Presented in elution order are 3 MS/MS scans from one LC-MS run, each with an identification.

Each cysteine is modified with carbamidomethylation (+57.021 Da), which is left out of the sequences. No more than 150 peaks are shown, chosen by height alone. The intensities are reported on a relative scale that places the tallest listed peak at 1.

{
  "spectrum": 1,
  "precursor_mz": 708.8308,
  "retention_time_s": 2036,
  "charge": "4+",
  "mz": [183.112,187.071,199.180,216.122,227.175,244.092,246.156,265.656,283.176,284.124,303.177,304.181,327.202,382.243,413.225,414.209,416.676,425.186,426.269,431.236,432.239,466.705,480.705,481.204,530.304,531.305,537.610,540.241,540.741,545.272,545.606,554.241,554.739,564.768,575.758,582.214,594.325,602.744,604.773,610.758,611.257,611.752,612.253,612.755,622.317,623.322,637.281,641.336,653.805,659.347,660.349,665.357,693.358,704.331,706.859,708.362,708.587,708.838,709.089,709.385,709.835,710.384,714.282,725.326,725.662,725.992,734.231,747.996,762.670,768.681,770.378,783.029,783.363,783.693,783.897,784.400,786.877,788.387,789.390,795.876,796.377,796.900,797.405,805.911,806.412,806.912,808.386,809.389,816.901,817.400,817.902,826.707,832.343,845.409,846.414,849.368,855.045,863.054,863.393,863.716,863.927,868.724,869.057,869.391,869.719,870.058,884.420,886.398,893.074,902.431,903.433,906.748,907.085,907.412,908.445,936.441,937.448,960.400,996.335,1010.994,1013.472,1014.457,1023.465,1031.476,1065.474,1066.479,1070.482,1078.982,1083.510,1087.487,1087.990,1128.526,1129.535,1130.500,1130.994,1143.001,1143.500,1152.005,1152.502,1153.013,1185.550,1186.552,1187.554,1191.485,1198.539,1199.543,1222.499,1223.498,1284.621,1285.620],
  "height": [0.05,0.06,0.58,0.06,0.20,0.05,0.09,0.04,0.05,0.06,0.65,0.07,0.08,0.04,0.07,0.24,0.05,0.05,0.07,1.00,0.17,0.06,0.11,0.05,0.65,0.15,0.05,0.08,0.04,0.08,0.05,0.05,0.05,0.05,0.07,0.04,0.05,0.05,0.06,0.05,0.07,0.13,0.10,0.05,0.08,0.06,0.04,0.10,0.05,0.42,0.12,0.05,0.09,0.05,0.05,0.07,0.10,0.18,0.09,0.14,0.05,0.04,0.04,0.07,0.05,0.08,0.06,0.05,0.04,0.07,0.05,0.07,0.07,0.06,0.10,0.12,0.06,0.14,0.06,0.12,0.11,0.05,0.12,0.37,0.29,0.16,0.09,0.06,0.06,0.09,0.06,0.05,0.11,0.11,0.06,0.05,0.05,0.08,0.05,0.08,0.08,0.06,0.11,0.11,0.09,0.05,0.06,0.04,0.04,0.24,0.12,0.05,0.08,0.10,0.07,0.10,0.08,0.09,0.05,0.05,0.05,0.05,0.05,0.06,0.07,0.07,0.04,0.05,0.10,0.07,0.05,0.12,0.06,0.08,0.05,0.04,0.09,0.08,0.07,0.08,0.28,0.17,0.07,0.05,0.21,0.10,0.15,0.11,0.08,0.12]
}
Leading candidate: LLEEHADQFDPTKVGPEGGEEVQGAR, carrying an aluminium ion in place of three protons (+23.958 Da) at an undetermined site
Match confidence: very likely
Taxon: Chaetomium thermophilum
Fragment matches:
EG internal 187.071
a2 199.180
y4^2 216.122
b2 227.175
EGG internal 244.092
y2 246.156
y5^2 265.656
GPE internal 284.124
y3 303.177
y3 isotope 304.181
PTK internal 327.202
KVGP internal 382.243
y4-18 413.225
y4-17 414.209
b7^2 416.676
PTKV internal 426.269
y4 431.236
y4 isotope 432.239
b8^2 480.705
b8^2 isotope 481.204
y5 530.304
y5 isotope 531.305
y16^3 537.610
b9^2 554.241
b9^2 isotope 554.739
y11^2 564.768
a5 594.325
b10-18^2 602.744
b10^2 611.752
b10^2 isotope 612.253
b10^2 2nd isotope 612.755
b5 622.317
b5 isotope 623.322
y6-18 641.336
y6 659.347
y6 isotope 660.349
a6 665.357
b6 693.358
prec-18^4 704.331
y14^2 706.859
b20^3 725.326
b20^3 isotope 725.662
b20^3 2nd isotope 725.992
y7-18 770.378
y7 788.387
y7 isotope 789.390
y16-18^2 796.900
y16-17^2 797.405
y16^2 805.911
y16^2 isotope 806.412
y16^2 2nd isotope 806.912
b7 832.343
y8 845.409
y8 isotope 846.414
b24^3 863.054
b24^3 isotope 863.393
y9-18 884.420
y9 902.431
y9 isotope 903.433
b8 960.400
y10-18 1013.472
y10-17 1014.457
y10 1031.476
y20^2 1070.482
b20^2 1087.487
b20^2 isotope 1087.990
y11 1128.526
y11 isotope 1129.535
b21-18^2 1143.001
b21-17^2 1143.500
b21^2 1152.005
b21^2 isotope 1152.502
b21^2 2nd isotope 1153.013
y12 1185.550
y12 isotope 1186.552
y12 2nd isotope 1187.554
b10 1222.499
b10 isotope 1223.498
y13 1284.621
y13 isotope 1285.620

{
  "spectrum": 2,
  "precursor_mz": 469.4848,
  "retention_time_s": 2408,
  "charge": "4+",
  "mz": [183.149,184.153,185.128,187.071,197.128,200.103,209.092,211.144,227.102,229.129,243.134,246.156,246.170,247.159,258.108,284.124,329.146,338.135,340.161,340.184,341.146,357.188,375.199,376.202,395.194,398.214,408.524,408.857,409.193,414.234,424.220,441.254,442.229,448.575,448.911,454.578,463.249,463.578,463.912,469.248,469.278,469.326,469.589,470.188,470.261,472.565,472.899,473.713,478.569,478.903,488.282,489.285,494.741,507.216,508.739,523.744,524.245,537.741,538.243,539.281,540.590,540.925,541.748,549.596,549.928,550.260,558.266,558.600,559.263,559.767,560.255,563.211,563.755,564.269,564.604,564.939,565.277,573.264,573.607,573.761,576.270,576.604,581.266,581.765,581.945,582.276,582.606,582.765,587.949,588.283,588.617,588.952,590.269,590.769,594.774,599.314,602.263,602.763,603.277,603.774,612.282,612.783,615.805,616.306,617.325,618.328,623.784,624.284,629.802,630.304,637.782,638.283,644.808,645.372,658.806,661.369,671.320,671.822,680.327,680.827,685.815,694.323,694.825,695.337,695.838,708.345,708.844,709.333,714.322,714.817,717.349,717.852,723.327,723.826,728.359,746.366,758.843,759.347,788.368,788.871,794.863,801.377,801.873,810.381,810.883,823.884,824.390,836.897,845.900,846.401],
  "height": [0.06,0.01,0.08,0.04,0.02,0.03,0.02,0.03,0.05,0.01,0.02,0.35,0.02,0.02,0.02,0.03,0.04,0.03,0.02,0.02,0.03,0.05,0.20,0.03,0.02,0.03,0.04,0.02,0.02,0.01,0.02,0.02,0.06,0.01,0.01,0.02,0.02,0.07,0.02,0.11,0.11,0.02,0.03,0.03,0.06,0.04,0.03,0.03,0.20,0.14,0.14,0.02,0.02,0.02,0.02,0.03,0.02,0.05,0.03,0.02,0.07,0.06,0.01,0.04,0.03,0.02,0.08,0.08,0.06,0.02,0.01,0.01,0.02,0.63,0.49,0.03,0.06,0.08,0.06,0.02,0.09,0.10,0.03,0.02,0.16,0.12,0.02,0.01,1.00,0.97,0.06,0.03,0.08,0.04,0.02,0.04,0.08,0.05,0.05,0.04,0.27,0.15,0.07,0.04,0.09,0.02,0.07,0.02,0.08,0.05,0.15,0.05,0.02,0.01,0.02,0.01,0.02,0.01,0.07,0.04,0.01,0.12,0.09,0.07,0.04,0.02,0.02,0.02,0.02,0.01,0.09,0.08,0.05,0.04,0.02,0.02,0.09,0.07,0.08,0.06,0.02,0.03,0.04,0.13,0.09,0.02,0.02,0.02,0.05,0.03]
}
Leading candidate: IAAGEPLPLTQEEIEAR and a calcium ion in place of two protons (+37.947 Da), position not fixed by the fragments
Match confidence: very likely
Taxon: Chaetomium thermophilum
Fragment matches:
b2 185.128
AAG internal 200.103
y2-17 229.129
y2 246.156
y2 isotope 247.159
AGE internal 258.108
GEP internal 284.124
AAGE internal 329.146
EPL internal 340.184
y3-18 357.188
y3 375.199
y3 isotope 376.202
a5 414.234
b5-18 424.220
b5 442.229
y4 488.282
y4 isotope 489.285
y8^2 507.216
b6 539.281
y9^2 563.755
y5-18 599.314
y10-18^2 603.277
y10-18^2 isotope 603.774
y10^2 612.282
y10^2 isotope 612.783
y5 617.325
y5 isotope 618.328
y12-18^2 708.345
y12-18^2 isotope 708.844
y12^2 717.349
y12^2 isotope 717.852
y14-18^2 801.377
y14-17^2 801.873
y14^2 810.381
y14^2 isotope 810.883
y15-18^2 836.897
y15^2 845.900
y15^2 isotope 846.401

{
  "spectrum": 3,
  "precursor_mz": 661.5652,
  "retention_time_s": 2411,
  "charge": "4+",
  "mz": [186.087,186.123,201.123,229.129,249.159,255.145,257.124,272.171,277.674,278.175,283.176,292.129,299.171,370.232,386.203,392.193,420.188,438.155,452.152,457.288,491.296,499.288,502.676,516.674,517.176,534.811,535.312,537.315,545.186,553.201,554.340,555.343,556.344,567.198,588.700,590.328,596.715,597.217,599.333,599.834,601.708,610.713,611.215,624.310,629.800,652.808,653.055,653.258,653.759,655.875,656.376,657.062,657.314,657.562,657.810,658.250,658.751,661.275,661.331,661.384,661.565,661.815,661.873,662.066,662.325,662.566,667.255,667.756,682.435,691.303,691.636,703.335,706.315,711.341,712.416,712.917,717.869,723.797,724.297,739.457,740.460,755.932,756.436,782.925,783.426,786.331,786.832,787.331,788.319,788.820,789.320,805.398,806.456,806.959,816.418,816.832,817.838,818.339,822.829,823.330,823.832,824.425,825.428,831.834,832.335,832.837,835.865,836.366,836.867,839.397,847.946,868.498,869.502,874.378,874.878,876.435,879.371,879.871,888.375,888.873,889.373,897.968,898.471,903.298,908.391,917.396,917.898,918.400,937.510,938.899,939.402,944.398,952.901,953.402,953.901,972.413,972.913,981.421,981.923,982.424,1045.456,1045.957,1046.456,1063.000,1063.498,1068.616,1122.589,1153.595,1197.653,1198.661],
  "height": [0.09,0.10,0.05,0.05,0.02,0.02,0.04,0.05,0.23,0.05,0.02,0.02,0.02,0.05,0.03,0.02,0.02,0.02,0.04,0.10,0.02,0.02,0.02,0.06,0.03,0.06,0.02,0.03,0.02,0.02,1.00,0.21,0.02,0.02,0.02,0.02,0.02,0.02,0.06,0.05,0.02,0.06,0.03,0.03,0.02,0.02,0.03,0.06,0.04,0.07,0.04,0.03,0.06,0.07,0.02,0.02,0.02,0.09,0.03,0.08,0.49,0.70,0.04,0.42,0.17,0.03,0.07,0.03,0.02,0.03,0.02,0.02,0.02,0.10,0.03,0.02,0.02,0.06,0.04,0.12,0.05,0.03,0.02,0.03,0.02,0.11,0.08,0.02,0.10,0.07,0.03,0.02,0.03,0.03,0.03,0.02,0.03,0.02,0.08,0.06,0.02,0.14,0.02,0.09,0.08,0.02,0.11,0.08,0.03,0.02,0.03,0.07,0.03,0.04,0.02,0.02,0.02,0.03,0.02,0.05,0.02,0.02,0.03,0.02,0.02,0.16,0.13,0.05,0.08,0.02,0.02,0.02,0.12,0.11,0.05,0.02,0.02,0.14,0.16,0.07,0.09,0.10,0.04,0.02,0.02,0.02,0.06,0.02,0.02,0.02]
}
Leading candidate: GAGAYVCGEETSLIESLEGKPGKPR and a calcium ion in place of two protons (+37.947 Da), position not fixed by the fragments
Match confidence: very likely
Taxon: Chaetomium thermophilum
Fragment matches:
b3 186.087
GK internal 186.123
SL internal 201.123
a4 229.129
y2-17 255.145
b4 257.124
y2 272.171
y5^2 277.674
y5^2 isotope 278.175
GKP internal 283.176
GAY internal 292.129
y7^2 370.232
a5 392.193
b5 420.188
y4 457.288
y9^2 491.296
y10^2 534.811
y10^2 isotope 535.312
y5-17 537.315
y5 554.340
y5 isotope 555.343
y5 2nd isotope 556.344
y11-18^2 590.328
y11^2 599.333
y11^2 isotope 599.834
y12^2 655.875
y12^2 isotope 656.376
prec-18^4 657.062
prec-17^4 657.314
prec-17^4 isotope 657.562
prec-17^4 2nd isotope 657.810
prec^4 661.565
prec^4 isotope 661.815
prec^4 2nd isotope 662.066
y6 682.435
y13^2 712.416
y13^2 isotope 712.917
y7 739.457
y7 isotope 740.460
y14^2 755.932
y14^2 isotope 756.436
y15^2 806.456
y15^2 isotope 806.959
y8 868.498
y8 isotope 869.502
b9 903.298
b20^2 1045.456
b20^2 isotope 1045.957
b20^2 2nd isotope 1046.456
y19^2 1063.000
y19^2 isotope 1063.498
y10 1068.616
y11 1197.653
y11 isotope 1198.661

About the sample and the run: This one is from Thermochaetoides thermophila. The peptides result from digestion with trypsin. The mass spectrometer used was Orbitrap Fusion Lumos, with HCD as the fragmentation method.